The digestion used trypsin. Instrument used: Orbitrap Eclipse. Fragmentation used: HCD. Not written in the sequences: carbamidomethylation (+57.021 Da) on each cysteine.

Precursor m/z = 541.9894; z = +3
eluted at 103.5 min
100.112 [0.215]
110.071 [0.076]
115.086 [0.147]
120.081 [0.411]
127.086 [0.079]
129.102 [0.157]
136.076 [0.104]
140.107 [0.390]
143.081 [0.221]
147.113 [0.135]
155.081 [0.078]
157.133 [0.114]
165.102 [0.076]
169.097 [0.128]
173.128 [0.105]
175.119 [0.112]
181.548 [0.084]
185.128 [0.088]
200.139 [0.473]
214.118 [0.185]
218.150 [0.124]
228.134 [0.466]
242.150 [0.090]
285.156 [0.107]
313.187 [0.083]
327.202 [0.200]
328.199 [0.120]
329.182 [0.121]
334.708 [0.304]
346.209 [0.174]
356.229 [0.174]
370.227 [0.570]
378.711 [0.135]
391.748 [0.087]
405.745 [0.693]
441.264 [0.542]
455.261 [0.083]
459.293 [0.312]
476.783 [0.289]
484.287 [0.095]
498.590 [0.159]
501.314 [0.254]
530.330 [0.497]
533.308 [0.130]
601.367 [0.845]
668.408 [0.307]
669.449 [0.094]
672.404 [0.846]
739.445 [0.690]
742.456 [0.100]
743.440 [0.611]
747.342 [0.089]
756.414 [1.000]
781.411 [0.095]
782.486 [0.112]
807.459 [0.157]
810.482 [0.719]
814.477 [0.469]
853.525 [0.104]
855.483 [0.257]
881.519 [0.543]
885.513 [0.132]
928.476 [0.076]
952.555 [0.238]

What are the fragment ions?
115.086 -> AA-CO internal, 127.086 -> b2-NH3++, 129.102 -> y1-H2O, 143.081 -> AA internal, 147.113 -> y1, 157.133 -> AL-CO internal, 185.128 -> AL internal, 200.139 -> y2-H2O, 214.118 -> AAA internal, 218.150 -> y2, 242.150 -> LQ internal, 285.156 -> AAAA internal, 313.187 -> ALQ internal, 327.202 -> K[+56.0262]AA internal, 328.199 -> y3-H2O, 329.182 -> y3-NH3, 334.708 -> b5++, 346.209 -> y3, 370.227 -> b6++, 405.745 -> b7++, 441.264 -> b8++, 459.293 -> y4, 476.783 -> b9++, 484.287 -> b4, 530.330 -> y5, 601.367 -> y6, 668.408 -> b5, 672.404 -> y7, 739.445 -> b6, 743.440 -> y8, 782.486 -> a7, 810.482 -> b7, 814.477 -> y9, 853.525 -> a8, 881.519 -> b8, 885.513 -> y10, 952.555 -> b9

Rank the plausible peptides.
#1 LRVDK[+56.0262]AAAAAAALQAK, probability 90%

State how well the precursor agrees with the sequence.
Error -0.3 ppm vs. calculated m/z 541.9895.